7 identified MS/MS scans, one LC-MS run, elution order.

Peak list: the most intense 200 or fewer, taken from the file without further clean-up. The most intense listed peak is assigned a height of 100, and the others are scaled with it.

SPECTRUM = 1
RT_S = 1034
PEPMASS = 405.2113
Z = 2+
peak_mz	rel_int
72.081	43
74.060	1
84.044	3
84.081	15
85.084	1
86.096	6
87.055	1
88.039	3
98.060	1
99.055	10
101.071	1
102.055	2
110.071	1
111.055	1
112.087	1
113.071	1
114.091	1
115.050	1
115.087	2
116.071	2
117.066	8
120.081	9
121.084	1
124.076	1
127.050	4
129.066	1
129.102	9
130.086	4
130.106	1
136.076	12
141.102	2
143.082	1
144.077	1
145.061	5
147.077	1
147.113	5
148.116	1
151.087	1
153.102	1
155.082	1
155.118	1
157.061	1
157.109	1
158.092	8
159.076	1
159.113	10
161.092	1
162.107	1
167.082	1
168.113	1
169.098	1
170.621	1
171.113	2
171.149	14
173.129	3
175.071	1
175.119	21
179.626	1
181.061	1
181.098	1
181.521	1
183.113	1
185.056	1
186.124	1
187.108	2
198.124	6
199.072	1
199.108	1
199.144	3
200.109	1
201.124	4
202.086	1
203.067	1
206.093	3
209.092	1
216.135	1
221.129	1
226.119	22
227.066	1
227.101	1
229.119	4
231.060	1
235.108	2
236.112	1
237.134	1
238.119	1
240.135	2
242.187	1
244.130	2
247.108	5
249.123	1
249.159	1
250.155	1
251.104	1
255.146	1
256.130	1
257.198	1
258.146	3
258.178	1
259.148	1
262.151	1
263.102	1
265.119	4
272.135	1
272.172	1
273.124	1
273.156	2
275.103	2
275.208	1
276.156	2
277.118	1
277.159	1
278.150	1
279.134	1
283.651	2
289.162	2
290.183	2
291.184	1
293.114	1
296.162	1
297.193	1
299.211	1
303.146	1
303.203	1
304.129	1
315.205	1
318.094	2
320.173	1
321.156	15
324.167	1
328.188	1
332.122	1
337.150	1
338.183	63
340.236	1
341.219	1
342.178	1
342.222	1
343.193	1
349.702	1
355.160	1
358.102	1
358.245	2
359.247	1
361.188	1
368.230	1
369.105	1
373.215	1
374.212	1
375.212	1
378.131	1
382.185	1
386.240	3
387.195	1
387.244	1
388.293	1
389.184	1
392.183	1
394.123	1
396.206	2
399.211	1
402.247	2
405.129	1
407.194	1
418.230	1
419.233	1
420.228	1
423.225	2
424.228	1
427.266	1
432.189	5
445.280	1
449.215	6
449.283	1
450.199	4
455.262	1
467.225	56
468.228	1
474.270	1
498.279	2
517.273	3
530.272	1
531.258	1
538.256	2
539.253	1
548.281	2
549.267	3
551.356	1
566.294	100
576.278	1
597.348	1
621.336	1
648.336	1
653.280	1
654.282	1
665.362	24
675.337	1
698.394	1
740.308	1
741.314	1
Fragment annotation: 175.119 -> y1, 338.183 -> y2, 467.225 -> y3, 566.294 -> y4, 283.651 -> y4++, 665.362 -> y5, 145.061 -> b2, 244.130 -> b3, 157.109 -> y1-H2O, 158.092 -> y1-NH3, 320.173 -> y2-H2O, 321.156 -> y2-NH3, 449.215 -> y3-H2O, 450.199 -> y3-NH3, 548.281 -> y4-H2O, 549.267 -> y4-NH3, 648.336 -> y5-NH3, 127.050 -> b2-H2O, 226.119 -> b3-H2O, 117.066 -> a2, 216.135 -> a3, 396.206 -> parent-H2O++, 159.113 -> SV-CO internal, 169.098 -> SV-H2O internal, 171.149 -> VV-CO internal, 187.108 -> SV internal, 199.144 -> VV internal, 201.124 -> VE-CO internal, 229.119 -> VE internal, 265.119 -> EY-CO internal, 275.103 -> EY-H2O internal, 293.114 -> EY internal, 328.188 -> VVE internal, 392.183 -> VEY internal, 72.081 -> Imm-V, 84.044 -> Imm-E-H2O, 102.055 -> Imm-E, 112.087 -> Imm-R-NH3, 136.076 -> Imm-Y, 468.228 -> y3 isotope
First choice: GSVVEYR 0.98
Mods: none
Calculated monoisotopic mass: 808.4079 Da
Precursor mass error: +0.2 ppm
Cleavages seen: 5 of 6
Organism: Pisum sativum

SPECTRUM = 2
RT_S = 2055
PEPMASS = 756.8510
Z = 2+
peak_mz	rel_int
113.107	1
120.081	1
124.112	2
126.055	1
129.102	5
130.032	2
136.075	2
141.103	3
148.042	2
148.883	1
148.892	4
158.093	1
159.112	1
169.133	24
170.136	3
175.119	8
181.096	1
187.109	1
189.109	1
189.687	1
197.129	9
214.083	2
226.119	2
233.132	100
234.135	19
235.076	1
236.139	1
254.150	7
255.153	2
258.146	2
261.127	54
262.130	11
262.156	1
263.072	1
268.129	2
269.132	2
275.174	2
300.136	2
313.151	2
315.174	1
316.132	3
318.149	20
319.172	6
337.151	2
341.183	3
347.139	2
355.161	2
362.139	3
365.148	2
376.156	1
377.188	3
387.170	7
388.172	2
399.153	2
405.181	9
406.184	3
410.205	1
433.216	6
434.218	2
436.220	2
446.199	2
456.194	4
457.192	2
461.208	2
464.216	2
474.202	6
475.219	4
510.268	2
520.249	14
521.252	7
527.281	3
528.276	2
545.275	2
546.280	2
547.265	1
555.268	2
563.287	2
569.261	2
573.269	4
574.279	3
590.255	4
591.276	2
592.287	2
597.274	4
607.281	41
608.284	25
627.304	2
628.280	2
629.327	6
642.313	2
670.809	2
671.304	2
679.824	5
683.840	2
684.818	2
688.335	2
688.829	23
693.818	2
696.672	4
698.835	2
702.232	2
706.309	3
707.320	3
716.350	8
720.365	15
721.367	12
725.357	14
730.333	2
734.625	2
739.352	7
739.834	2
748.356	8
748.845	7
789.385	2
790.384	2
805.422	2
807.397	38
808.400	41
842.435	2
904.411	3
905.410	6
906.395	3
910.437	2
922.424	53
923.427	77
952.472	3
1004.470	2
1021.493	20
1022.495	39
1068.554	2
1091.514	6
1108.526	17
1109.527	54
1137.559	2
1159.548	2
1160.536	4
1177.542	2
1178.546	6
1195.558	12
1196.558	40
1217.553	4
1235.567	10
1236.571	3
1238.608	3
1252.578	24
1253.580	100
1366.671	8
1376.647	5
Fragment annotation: 175.119 -> y1, 319.172 -> y3, 433.216 -> y4, 520.249 -> y5, 607.281 -> y6, 720.365 -> y7, 807.397 -> y8, 922.424 -> y9, 1021.493 -> y10, 1108.526 -> y11, 1195.558 -> y12, 1252.578 -> y13, 261.127 -> b2, 318.149 -> b3, 405.181 -> b4, 591.276 -> b6, 706.309 -> b7, 158.093 -> y1-NH3, 590.255 -> y6-NH3, 789.385 -> y8-H2O, 904.411 -> y9-H2O, 1004.470 -> y10-NH3, 1177.542 -> y12-H2O, 197.129 -> b2-CH4SO, 254.150 -> b3-CH4SO, 300.136 -> b3-H2O, 341.183 -> b4-CH4SO, 387.170 -> b4-H2O, 474.202 -> b5-H2O, 527.281 -> b6-CH4SO, 573.269 -> b6-H2O, 642.313 -> b7-CH4SO, 233.132 -> a2, 377.188 -> a4, 563.287 -> a6, 159.112 -> SV-CO internal, 187.109 -> SV internal, 258.146 -> LGS internal, 234.135 -> a2 isotope, 255.153 -> b3-CH4SO isotope, 262.130 -> b2 isotope, 388.172 -> b4-H2O isotope, 406.184 -> b4 isotope, 434.218 -> y4 isotope, 521.252 -> y5 isotope, 608.284 -> y6 isotope, 721.367 -> y7 isotope
First choice: M(+15.99)LGSSVDSLSSNGSR 0.99
Mods: oxidation on M1
Calculated monoisotopic mass: 1511.6886 Da
Precursor mass error: -0.8 ppm
Cleavages seen: 12 of 14
Organism: Pisum sativum

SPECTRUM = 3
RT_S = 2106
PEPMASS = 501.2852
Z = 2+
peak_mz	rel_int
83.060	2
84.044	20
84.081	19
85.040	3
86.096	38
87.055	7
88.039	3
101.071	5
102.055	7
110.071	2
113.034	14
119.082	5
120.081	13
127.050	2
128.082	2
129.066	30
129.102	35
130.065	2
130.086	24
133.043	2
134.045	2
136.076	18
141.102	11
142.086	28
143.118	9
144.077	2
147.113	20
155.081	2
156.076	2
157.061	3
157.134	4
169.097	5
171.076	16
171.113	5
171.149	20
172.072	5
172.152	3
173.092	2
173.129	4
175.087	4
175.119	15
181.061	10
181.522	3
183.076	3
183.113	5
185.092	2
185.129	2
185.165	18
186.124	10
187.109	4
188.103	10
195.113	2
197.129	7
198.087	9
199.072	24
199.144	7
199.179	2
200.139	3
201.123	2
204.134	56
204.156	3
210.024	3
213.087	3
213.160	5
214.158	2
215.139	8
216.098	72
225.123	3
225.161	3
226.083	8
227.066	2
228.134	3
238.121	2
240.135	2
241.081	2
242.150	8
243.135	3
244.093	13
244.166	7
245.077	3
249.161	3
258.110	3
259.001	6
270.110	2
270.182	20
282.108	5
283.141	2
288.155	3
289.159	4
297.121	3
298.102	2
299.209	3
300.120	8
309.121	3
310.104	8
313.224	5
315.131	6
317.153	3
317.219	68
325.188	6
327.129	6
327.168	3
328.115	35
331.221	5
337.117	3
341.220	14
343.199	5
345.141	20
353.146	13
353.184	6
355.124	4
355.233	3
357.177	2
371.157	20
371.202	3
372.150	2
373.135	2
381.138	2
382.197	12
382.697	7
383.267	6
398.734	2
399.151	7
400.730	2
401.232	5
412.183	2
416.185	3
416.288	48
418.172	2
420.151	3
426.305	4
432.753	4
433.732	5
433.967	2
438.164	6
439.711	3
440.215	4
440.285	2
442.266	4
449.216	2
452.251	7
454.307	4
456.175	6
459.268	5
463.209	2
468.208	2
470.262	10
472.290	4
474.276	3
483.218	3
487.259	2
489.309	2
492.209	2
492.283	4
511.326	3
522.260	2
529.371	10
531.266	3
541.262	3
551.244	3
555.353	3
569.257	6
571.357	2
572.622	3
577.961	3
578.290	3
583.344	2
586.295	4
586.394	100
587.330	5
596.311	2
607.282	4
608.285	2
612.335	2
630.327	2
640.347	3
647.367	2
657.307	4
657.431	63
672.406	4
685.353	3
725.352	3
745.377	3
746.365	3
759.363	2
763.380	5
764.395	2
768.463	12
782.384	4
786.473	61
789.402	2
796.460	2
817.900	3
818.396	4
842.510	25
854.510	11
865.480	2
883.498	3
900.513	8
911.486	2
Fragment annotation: 147.113 -> y1, 204.134 -> y2, 317.219 -> y3, 416.288 -> y4, 529.371 -> y5, 586.394 -> y6, 657.431 -> y7, 786.473 -> y8, 900.513 -> y9, 216.098 -> b2, 345.141 -> b3, 685.353 -> b7, 129.102 -> y1-H2O, 130.086 -> y1-NH3, 186.124 -> y2-H2O, 187.109 -> y2-NH3, 299.209 -> y3-H2O, 768.463 -> y8-H2O, 883.498 -> y9-NH3, 198.087 -> b2-H2O, 199.072 -> b2-NH3, 327.129 -> b3-H2O, 328.115 -> b3-NH3, 399.151 -> b4-NH3, 456.175 -> b5-NH3, 569.257 -> b6-NH3, 188.103 -> a2, 492.283 -> parent-H2O++, 101.071 -> AG-CO internal, 129.066 -> AG internal, 143.118 -> GI-CO internal, 171.113 -> GI internal, 185.165 -> IV-CO internal, 213.160 -> IV internal, 226.083 -> NE-H2O internal, 242.150 -> AGI internal, 244.093 -> NE internal, 258.110 -> EAG internal, 270.182 -> GIV internal, 297.121 -> NEA-H2O internal, 315.131 -> NEA internal, 341.220 -> AGIV internal, 372.150 -> NEAG internal, 383.267 -> GIVL internal, 84.044 -> Imm-E-H2O, 84.081 -> Imm-K-NH3, 86.096 -> Imm-L/I, 87.055 -> Imm-N, 102.055 -> Imm-E
First choice: TNEAGIVLGK 0.99
Mods: none
Calculated monoisotopic mass: 1000.5553 Da
Precursor mass error: +0.5 ppm
Cleavages seen: 9 of 9

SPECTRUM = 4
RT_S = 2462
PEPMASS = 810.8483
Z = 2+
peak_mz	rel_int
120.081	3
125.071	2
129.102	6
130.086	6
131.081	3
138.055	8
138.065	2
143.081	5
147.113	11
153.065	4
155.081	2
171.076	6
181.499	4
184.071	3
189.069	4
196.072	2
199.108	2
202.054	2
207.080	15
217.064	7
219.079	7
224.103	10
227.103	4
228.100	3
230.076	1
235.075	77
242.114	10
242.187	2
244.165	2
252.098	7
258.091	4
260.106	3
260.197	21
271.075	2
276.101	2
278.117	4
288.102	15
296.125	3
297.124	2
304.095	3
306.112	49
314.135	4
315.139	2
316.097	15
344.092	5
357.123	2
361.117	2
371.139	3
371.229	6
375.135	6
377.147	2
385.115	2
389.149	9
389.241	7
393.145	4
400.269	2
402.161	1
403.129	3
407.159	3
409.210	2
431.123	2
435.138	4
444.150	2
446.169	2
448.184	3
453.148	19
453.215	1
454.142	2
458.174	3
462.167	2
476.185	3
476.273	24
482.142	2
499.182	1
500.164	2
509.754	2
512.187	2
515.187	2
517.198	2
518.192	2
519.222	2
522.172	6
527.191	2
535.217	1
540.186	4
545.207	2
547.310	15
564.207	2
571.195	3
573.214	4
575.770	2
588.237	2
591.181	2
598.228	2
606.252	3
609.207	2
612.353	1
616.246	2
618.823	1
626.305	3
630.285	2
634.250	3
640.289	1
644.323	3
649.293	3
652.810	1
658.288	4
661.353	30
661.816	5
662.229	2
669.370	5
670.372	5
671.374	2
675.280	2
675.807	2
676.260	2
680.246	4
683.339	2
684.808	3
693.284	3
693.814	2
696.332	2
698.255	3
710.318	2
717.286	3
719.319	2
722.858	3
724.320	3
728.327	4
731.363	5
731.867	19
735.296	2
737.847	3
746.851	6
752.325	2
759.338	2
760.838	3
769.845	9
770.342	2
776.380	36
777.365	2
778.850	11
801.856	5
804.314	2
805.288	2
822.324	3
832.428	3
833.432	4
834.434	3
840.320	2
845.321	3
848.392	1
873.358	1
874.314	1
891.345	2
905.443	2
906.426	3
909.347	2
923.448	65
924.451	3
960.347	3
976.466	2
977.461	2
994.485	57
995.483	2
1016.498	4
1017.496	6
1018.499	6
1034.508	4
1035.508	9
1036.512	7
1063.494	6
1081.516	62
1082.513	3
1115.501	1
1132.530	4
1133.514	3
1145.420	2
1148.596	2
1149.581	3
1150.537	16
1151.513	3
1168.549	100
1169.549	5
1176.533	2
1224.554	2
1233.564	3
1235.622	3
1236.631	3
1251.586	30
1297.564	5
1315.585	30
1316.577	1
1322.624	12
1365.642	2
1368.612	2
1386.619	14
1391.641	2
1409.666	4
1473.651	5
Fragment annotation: 147.113 -> y1, 260.197 -> y2, 389.241 -> y3, 476.273 -> y4, 547.310 -> y5, 661.353 -> y6, 776.380 -> y7, 923.448 -> y8, 994.485 -> y9, 1081.516 -> y10, 1168.549 -> y11, 1315.585 -> y12, 1386.619 -> y13, 693.814 -> y13++, 1473.651 -> y14, 235.075 -> b2, 306.112 -> b3, 453.148 -> b4, 698.255 -> b7, 845.321 -> b8, 960.347 -> b9, 1145.420 -> b11, 129.102 -> y1-H2O, 130.086 -> y1-NH3, 242.187 -> y2-H2O, 371.229 -> y3-H2O, 644.323 -> y6-NH3, 905.443 -> y8-H2O, 906.426 -> y8-NH3, 976.466 -> y9-H2O, 1150.537 -> y11-H2O, 1151.513 -> y11-NH3, 575.770 -> y11-H2O++, 1251.586 -> y12-CH4SO, 1297.564 -> y12-H2O, 649.293 -> y12-H2O++, 1322.624 -> y13-CH4SO, 1368.612 -> y13-H2O, 661.816 -> y13-CH4SO++, 684.808 -> y13-H2O++, 728.327 -> y14-H2O++, 171.076 -> b2-CH4SO, 217.064 -> b2-H2O, 242.114 -> b3-CH4SO, 288.102 -> b3-H2O, 389.149 -> b4-CH4SO, 435.138 -> b4-H2O, 476.185 -> b5-CH4SO, 522.172 -> b5-H2O, 609.207 -> b6-H2O, 634.250 -> b7-CH4SO, 207.080 -> a2, 278.117 -> a3, 778.850 -> parent-CH4SO++, 219.079 -> AM(+15.99) internal, 230.076 -> DN internal, 377.147 -> FDN internal, 393.145 -> SAM(+15.99)S internal, 402.161 -> NASE internal, 448.184 -> AFDN internal, 120.081 -> Imm-F, 924.451 -> y8 isotope, 977.461 -> y9-H2O isotope, 995.483 -> y9 isotope, 1082.513 -> y10 isotope, 1169.549 -> y11 isotope
First choice: M(+15.99)SAM(+15.99)SSAFDNASELK 0.99
Mods: oxidation on M1 and oxidation on M4
Calculated monoisotopic mass: 1619.6807 Da
Precursor mass error: +0.8 ppm
Cleavages seen: 14 of 14

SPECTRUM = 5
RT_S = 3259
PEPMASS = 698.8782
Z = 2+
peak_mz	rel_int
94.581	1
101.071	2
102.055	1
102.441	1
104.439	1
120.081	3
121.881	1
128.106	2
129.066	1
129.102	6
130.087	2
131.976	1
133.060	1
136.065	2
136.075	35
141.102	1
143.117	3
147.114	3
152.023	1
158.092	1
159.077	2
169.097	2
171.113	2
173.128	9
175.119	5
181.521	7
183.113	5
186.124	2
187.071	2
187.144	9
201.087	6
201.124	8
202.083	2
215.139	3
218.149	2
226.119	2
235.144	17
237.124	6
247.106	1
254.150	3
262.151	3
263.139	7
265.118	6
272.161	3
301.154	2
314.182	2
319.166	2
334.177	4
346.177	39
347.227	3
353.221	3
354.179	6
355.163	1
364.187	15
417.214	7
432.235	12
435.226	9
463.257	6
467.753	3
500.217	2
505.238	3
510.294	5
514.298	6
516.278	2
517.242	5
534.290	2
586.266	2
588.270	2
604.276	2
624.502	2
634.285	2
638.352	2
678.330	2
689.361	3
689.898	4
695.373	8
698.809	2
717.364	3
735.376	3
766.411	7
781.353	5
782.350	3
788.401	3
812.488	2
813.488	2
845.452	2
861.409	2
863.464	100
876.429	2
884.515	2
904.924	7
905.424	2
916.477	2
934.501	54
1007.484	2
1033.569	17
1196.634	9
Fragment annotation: 147.114 -> y1, 347.227 -> y3, 510.294 -> y4, 638.352 -> y5, 695.373 -> y6, 766.411 -> y7, 863.464 -> y8, 432.235 -> y8++, 934.501 -> y9, 467.753 -> y9++, 1033.569 -> y10, 1196.634 -> y11, 201.124 -> b2, 364.187 -> b3, 463.257 -> b4, 534.290 -> b5, 129.102 -> y1-H2O, 130.087 -> y1-NH3, 845.452 -> y8-H2O, 183.113 -> b2-H2O, 346.177 -> b3-H2O, 516.278 -> b5-H2O, 173.128 -> a2, 129.066 -> AG internal, 141.102 -> AP-CO internal, 143.117 -> VA-CO internal, 169.097 -> AP internal, 171.113 -> VA internal, 226.119 -> PAG internal, 235.144 -> YV-CO internal, 237.124 -> TY-CO internal, 247.106 -> TY-H2O internal, 263.139 -> YV internal, 265.118 -> TY internal, 334.177 -> YVA internal, 354.179 -> PAGQ internal, 435.226 -> TYVA internal, 517.242 -> PAGQY internal, 604.276 -> PAGQYS internal, 101.071 -> Imm-Q, 136.075 -> Imm-Y
First choice: VTYVAPAGQYSLK 0.99
Mods: none
Calculated monoisotopic mass: 1395.7398 Da
Precursor mass error: +1.5 ppm
Cleavages seen: 10 of 12
Organism: Pisum sativum

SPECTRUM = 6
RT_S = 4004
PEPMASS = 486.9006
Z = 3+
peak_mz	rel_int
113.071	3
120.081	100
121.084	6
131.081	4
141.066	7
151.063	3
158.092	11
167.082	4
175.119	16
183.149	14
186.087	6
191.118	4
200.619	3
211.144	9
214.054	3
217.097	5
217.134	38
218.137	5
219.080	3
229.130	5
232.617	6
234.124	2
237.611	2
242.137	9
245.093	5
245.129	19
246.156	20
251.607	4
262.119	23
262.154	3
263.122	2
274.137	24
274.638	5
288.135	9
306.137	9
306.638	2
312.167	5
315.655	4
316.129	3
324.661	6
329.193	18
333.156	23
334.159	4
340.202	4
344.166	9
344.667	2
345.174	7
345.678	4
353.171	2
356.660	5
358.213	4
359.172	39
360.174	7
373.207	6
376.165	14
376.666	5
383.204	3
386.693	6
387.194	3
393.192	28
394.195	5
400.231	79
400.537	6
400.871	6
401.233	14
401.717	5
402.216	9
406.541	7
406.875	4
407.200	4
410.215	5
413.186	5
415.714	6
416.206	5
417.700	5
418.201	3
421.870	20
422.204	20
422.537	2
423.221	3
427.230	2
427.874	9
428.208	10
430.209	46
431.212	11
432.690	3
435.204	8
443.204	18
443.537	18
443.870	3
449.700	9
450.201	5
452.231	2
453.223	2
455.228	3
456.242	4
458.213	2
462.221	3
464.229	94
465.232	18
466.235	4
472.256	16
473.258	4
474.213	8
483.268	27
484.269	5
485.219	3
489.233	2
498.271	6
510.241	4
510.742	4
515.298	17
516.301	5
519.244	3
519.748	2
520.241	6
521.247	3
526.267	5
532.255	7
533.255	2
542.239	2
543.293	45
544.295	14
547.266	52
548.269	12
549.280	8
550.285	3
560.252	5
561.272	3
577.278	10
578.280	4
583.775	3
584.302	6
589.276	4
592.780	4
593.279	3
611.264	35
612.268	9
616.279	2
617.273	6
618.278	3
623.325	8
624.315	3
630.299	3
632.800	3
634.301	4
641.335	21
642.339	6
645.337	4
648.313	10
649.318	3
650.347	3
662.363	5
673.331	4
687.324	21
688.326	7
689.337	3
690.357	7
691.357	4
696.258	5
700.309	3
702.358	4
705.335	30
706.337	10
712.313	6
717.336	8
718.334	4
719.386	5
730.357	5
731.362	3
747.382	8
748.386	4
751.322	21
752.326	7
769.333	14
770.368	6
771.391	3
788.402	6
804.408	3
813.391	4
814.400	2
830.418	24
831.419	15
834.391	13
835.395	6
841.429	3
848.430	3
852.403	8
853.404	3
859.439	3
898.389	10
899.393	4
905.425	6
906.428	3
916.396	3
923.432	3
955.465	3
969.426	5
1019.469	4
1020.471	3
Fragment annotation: 175.119 -> y1, 246.156 -> y2, 393.192 -> y3, 464.229 -> y4, 232.617 -> y4++, 611.264 -> y5, 306.137 -> y5++, 712.313 -> y6, 356.660 -> y6++, 769.333 -> y7, 916.396 -> y8, 211.144 -> b2, 358.213 -> b3, 472.256 -> b4, 543.293 -> b5, 690.357 -> b6, 747.382 -> b7, 848.430 -> b8, 158.092 -> y1-NH3, 229.130 -> y2-NH3, 329.193 -> y3-CH4SO, 376.165 -> y3-NH3, 400.231 -> y4-CH4SO, 200.619 -> y4-CH4SO++, 547.266 -> y5-CH4SO, 274.137 -> y5-CH4SO++, 648.313 -> y6-CH4SO, 324.661 -> y6-CH4SO++, 705.335 -> y7-CH4SO, 751.322 -> y7-H2O, 852.403 -> y8-CH4SO, 898.389 -> y8-H2O, 449.700 -> y8-H2O++, 969.426 -> y9-H2O, 485.219 -> y9-H2O++, 542.239 -> y10-H2O++, 340.202 -> b3-H2O, 455.228 -> b4-NH3, 526.267 -> b5-NH3, 673.331 -> b6-NH3, 730.357 -> b7-NH3, 830.418 -> b8-H2O, 183.149 -> a2, 515.298 -> a5, 662.363 -> a6, 719.386 -> a7, 333.156 -> FNA internal, 359.172 -> PFN internal, 430.209 -> PFNA internal, 577.278 -> PFNAF internal, 634.301 -> PFNAFG internal, 120.081 -> Imm-F, 121.084 -> Imm-F isotope, 274.638 -> y5-CH4SO++ isotope, 306.638 -> y5++ isotope, 334.159 -> FNA internal isotope, 360.174 -> PFN internal isotope, 394.195 -> y3 isotope, 401.233 -> y4-CH4SO isotope, 431.212 -> PFNA internal isotope, 450.201 -> y8-H2O++ isotope, 465.232 -> y4 isotope, 466.235 -> y4 2nd isotope, 473.258 -> b4 isotope, 516.301 -> a5 isotope, 544.295 -> b5 isotope, 548.269 -> y5-CH4SO isotope, 578.280 -> PFNAF internal isotope, 612.268 -> y5 isotope, 649.318 -> y6-CH4SO isotope, 691.357 -> b6 isotope, 706.337 -> y7-CH4SO isotope, 731.362 -> b7-NH3 isotope, 748.386 -> b7 isotope, 752.326 -> y7-H2O isotope, 831.419 -> b8-H2O isotope, 853.404 -> y8-CH4SO isotope, 899.393 -> y8-H2O isotope
First choice: LPFNAFGTM(+15.99)AM(+15.99)AR 0.99
Mods: oxidation on M9 and oxidation on M11
Calculated monoisotopic mass: 1457.6795 Da
Precursor mass error: +0.3 ppm
Cleavages seen: 11 of 12

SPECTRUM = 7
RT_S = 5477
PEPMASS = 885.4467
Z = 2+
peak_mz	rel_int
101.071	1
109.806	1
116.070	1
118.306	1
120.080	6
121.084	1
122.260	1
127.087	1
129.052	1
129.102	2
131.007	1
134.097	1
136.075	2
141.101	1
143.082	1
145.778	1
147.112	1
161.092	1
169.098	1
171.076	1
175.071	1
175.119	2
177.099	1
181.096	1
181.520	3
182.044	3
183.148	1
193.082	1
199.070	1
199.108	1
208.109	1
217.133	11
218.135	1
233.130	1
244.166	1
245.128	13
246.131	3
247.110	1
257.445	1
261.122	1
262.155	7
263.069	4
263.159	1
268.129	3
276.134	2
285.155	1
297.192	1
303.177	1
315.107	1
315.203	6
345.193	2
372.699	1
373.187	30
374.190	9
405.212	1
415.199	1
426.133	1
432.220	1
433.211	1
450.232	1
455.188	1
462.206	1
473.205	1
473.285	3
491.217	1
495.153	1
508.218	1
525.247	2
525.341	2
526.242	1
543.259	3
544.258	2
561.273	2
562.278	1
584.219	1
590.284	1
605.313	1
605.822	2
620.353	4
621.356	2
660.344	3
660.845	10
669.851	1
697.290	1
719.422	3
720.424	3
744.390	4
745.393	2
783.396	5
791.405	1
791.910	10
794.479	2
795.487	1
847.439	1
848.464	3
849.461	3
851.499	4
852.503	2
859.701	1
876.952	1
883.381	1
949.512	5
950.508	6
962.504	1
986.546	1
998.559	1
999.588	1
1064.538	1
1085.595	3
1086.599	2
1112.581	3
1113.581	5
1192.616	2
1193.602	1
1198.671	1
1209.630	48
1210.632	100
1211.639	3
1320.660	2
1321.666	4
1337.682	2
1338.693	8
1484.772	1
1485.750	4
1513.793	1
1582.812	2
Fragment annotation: 175.119 -> y1, 303.177 -> y2, 473.285 -> y4, 620.353 -> y5, 719.422 -> y6, 848.464 -> y7, 949.512 -> y8, 1112.581 -> y9, 1209.630 -> y10, 605.313 -> y10++, 1337.682 -> y11, 1484.772 -> y12, 791.405 -> y13++, 433.211 -> b4, 561.273 -> b5, 1192.616 -> y10-NH3, 1320.660 -> y11-NH3, 660.344 -> y11-H2O++, 660.845 -> y11-NH3++, 171.076 -> b2-H2O, 268.129 -> b3-H2O, 415.199 -> b4-H2O, 543.259 -> b5-H2O, 161.092 -> a2, 405.212 -> a4, 876.952 -> parent-NH3++, 373.187 -> PFQ internal, 491.217 -> PYTE internal, 590.284 -> PYTEV internal, 101.071 -> Imm-Q, 120.080 -> Imm-F, 136.075 -> Imm-Y, 121.084 -> Imm-F isotope, 374.190 -> PFQ internal isotope, 544.258 -> b5-H2O isotope, 562.278 -> b5 isotope, 621.356 -> y5 isotope, 720.424 -> y6 isotope, 849.461 -> y7 isotope, 950.508 -> y8 isotope, 1113.581 -> y9 isotope
First choice: STPFQPYTEVFGLQR 0.99
Mods: none
Calculated monoisotopic mass: 1768.8784 Da
Precursor mass error: +0.2 ppm
Cleavages seen: 12 of 14

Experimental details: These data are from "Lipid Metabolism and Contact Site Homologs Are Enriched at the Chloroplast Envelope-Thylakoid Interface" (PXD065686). The origin of the sample is Lathyrus oleraceus. Recorded for this sample: material: chloroplast membrane fraction; extract: sucrose gradient membrane fraction, in-gel tryptic digest. Protein digestion was performed with trypsin. The peptides were measured on Orbitrap Eclipse.